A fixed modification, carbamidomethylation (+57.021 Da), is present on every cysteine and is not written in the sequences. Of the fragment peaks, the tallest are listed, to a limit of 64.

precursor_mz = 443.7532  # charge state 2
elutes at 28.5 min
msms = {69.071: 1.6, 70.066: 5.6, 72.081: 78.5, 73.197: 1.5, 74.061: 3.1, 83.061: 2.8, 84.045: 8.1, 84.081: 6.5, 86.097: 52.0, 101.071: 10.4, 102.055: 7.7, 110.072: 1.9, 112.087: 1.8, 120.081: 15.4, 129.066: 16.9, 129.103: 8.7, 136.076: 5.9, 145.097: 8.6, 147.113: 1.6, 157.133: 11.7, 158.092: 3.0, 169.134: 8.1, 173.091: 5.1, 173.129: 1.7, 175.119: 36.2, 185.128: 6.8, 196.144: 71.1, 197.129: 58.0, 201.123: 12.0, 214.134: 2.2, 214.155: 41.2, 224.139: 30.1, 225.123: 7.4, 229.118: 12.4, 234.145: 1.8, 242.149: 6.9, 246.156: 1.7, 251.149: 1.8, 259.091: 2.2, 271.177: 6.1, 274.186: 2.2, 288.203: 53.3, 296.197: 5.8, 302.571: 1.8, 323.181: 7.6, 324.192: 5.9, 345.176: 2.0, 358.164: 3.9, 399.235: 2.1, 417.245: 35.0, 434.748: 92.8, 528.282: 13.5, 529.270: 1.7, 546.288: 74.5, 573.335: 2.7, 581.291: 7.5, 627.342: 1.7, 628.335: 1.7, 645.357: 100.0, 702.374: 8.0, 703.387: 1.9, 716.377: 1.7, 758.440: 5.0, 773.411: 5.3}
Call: QIVEELR
Estimated confidence: 0.99
Precursor mass error: -0.2 ppm
Intensity explained: 71%
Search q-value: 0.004
Taxon: Frankia alni
Fragment ions: immonium V = 72.08; immonium E-H2O = 84.05; immonium L/I = 86.10; a1 = 101.07; immonium E = 102.06; immonium R-NH3 = 112.09; y1-NH3 = 158.09; y1 = 175.12; internal VE-CO = 201.12; a2 = 214.16; b2-H2O = 224.14; b2-NH3 = 225.12; internal VE = 229.12; b2 = 242.15; internal EE = 259.09; y2-NH3 = 271.18; y2 = 288.20; y5++ = 323.18; b3-NH3 = 324.19; y3-H2O = 399.24; y3 = 417.25; precursor-H2O++ = 434.75; y4-H2O = 528.28; y4 = 546.29; b5-H2O = 581.29; y5-H2O = 627.34; y5-NH3 = 628.34; y5 = 645.36; y6 = 758.44

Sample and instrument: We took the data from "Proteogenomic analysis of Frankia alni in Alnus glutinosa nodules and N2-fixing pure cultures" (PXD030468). Sample origin: Frankia alni. The sample: strain: ACN14a. The enzyme used for digestion was trypsin. Measurements were performed with Q Exactive HF as the instrument.